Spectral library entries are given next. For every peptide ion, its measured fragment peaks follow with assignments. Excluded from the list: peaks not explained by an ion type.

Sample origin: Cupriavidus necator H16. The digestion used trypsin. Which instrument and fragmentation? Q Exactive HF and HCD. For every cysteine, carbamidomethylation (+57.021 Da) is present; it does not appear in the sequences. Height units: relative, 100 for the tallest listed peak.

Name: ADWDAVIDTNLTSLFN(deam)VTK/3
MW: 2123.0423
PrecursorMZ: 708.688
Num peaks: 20
147.113 33 y1
159.076 20 a2
159.092 77 imm. W
173.129 29 internal SL-CO
187.071 28 b2
201.124 26 internal SL
229.118 25 internal ID
248.161 36 y2
286.140 29 internal DAV
302.114 33 internal DW
347.229 20 y3
373.153 24 b3
488.177 35 b4
559.215 39 b5
609.325 40 y5
658.283 52 b6
722.411 25 y6
809.444 86 y7
910.489 100 y8
1023.573 21 y9
Confidence: probable, 95%